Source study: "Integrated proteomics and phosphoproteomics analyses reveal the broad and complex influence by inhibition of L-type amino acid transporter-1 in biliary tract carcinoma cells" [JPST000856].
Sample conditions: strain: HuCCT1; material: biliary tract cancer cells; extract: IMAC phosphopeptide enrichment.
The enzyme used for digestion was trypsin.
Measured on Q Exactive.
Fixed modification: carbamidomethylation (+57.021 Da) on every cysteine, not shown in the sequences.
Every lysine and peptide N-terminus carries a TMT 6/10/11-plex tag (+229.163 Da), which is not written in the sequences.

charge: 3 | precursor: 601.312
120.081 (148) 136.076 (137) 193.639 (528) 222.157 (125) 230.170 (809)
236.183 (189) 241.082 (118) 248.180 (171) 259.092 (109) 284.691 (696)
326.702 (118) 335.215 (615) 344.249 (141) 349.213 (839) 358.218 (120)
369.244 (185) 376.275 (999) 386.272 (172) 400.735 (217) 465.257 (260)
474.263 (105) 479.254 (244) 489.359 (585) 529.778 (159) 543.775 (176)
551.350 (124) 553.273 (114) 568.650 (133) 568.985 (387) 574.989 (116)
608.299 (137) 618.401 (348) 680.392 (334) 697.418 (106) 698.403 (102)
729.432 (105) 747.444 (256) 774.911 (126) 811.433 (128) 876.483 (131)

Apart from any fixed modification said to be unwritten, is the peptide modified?
Yes. Modification list: phosphorylation on S3.

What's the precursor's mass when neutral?
1800.914 Da. Working: subtract the proton mass 1.00728 from the m/z, then multiply by 3.

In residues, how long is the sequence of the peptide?
10 residues long.

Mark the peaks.
mz,ion
376.275,y1 +K
489.359,y2 +L
618.401,y3 +E
747.444,y4 +E
876.483,y5 +E
386.272,b1 +R
193.639,b1^2+
729.432,y4-H2O
284.691,b3-H3PO4^2+
697.418,b4-H3PO4
349.213,b4-H3PO4^2+
479.254,b6-H3PO4^2+
543.775,b7-H3PO4^2+
608.299,b8-H3PO4^2+
568.650,precursor-H3PO4^3+
241.082,int(EE-H2O)
259.092,int(EE)
230.170,intact tag

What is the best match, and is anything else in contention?
  RIS(+79.97)EMEEELK - firm, 99%